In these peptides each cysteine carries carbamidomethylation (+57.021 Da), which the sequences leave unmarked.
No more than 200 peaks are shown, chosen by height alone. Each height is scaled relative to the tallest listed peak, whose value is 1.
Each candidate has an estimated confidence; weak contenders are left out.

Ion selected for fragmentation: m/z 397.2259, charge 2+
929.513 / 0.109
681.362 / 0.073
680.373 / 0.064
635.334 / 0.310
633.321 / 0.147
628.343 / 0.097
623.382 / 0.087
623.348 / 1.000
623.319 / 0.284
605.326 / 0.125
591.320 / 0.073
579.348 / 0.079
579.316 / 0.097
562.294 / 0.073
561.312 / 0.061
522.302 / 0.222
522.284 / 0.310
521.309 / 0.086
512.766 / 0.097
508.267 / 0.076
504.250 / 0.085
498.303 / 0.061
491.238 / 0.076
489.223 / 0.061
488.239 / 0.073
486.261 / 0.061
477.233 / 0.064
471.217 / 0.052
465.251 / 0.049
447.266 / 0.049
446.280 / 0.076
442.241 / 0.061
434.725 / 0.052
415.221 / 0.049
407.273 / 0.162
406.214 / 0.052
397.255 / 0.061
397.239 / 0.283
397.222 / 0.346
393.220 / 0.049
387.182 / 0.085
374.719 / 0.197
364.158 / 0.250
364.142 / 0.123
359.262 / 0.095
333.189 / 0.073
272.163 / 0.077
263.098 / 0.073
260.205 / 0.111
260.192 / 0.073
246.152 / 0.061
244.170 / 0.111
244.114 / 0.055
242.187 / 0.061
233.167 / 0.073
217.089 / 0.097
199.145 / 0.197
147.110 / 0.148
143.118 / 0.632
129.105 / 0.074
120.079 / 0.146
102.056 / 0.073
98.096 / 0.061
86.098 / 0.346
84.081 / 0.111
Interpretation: TLGDFIK
Est. probability: 60%
Lower-ranked matches: IGTFDLK - 30%
Different peptides fit this precursor.
Assignments for the leading candidate: y1 147.110; y2 260.192; y3 407.273; y4 522.284; y5 579.316; b3 272.163; b4 387.182; y2-18 242.187; y5-18 561.312; y5-17 562.294; a3 244.170; p^2+ 397.222; imm. K-17 84.081; imm. L/I 86.098; imm. F 120.079

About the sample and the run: Species: Homo sapiens. Deep one-shot shotgun proteome profiling of an adult human dermal fibroblast cell line using a two-meter monolithic silica C18 capillary column without prefractionation. Triplicate measurements were merged to build a customised protein database for a project on iPS cells. Proteolytic enzyme: trypsin. Instrument for these spectra: TripleTOF 5600.